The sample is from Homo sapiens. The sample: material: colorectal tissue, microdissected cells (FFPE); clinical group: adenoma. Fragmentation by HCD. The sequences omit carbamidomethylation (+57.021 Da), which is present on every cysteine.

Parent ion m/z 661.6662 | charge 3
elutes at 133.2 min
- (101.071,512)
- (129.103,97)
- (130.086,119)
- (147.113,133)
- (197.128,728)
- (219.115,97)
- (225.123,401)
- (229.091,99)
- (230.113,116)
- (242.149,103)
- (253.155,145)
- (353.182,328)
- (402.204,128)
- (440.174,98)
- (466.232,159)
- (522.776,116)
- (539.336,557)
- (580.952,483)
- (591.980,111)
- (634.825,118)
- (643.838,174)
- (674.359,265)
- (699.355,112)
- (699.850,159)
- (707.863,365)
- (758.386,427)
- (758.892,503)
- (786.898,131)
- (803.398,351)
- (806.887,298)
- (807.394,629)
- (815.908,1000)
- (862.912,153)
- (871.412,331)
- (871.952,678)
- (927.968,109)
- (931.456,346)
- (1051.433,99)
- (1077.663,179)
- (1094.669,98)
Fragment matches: 147.113 [y1+], 674.359 [y5+], 803.398 [y6+], 402.204 [y6++], 931.456 [y7+], 466.232 [y7++], 522.776 [y8++], 643.838 [y10++], 707.863 [y11++], 758.386 [y12++], 815.908 [y13++], 225.123 [b2+], 353.182 [b3+], 129.103 [y1-H2O+], 130.086 [y1-NH3+], 634.825 [y10-H2O++], 699.355 [y11-NH3++], 807.394 [y13-NH3++], 871.412 [y14-NH3++], 927.968 [y15-NH3++], 197.128 [a2+], 230.113 [int. TQ], 242.149 [int. LQ], 101.071 [immonium Q], 758.892 [y12++ isotope]
Proposed peptides:
1. [Gln->pyro-Glu]-QLQDTQELLQEENRQK: 99%
Calculated mass: 1981.9705 Da
Error: +3.2 ppm
From protein: Myosin-9 (MYH9, P35579)
Position in protein: 1309-1324
Stretches of unproven order: Q1-L2, E7-L8, E12-Q15